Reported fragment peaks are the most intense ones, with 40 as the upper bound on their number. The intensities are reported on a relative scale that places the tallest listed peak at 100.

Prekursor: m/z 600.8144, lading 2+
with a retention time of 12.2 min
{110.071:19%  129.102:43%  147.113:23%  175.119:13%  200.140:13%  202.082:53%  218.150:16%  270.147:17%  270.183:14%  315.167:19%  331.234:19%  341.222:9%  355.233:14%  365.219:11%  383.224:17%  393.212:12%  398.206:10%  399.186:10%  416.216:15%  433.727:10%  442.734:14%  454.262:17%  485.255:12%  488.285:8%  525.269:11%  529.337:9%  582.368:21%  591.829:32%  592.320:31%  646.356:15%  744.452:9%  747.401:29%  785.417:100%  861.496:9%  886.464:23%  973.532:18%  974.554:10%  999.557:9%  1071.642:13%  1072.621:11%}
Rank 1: SNLTPAEGAVNK, probability 85%
Modified residues: none | Elemental formula: C50H85N15O19 | Monoisotopic mass: 1199.6146 Da | Precursor mass error: -0.3 ppm | Intensity explained: 47% | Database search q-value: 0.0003 | Protein match: Large ribosomal subunit protein uL15 (rplO, F0RF11) | Position in protein: 4-15 | Protein's organism: Cellulophaga lytica | Cleavage: one end was not made by the enzyme | Order taken from the database: S1-N2, P5-E7, G8-N11
Marked peaks: 129.102 y1-H2O, 147.113 y1, 202.082 b2, 270.147 int. TPA, 315.167 b3, 393.212 y8²⁺, 398.206 b4-H2O, 399.186 b4-NH3, 416.216 b4, 488.285 y5, 525.269 int. PAEGAV, 785.417 y8, 886.464 y9, 999.557 y10

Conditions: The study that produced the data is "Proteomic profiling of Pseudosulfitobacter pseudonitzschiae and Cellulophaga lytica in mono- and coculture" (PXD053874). The study's record names Cellulophaga lytica and Pseudosulfitobacter pseudonitzschiae. The sample: material: cells from agar colonies; medium: RMAR agar (1.2% agar). The protease here was trypsin. Instrument used: Orbitrap Exploris 480. Fragmentation used: HCD.